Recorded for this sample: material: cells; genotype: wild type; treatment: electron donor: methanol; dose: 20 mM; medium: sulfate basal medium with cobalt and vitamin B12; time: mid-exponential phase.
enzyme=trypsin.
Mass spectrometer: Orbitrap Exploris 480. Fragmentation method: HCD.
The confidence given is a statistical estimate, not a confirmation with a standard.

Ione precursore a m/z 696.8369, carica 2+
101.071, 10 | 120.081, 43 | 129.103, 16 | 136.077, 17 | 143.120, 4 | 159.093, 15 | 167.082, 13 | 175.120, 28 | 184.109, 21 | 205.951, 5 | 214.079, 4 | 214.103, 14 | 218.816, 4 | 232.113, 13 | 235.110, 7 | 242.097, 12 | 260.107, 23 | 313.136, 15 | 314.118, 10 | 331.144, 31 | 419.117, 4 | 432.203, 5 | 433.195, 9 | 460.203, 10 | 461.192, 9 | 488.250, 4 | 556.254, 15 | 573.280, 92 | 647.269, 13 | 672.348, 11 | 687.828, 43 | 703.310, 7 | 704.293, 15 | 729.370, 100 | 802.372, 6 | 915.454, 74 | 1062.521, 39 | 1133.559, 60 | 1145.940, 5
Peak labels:
101.071: a1
120.081: Imm-F
159.093: Imm-W
175.120: y1
232.113: a2
242.097: b2-H2O
260.107: b2
313.136: b3-H2O
314.118: b3-NH3
331.144: b3
460.203: b4-H2O
461.192: b4-NH3
556.254: y4-NH3
573.280: y4
647.269: b5-NH3
672.348: y5
687.828: parent-H2O 2+
703.310: b6-H2O
704.293: b6-NH3
729.370: y6
802.372: b7-H2O
915.454: y7
1062.521: y8
1133.559: y9
Peptide: QMAFWGVPWN(+0.98)R (0.95)
PTMs: deamidation on N10 | Precursor error: +10.6 ppm | Bond coverage: 7 of 10 | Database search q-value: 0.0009 | Precursor neutral mass: 1391.659 Da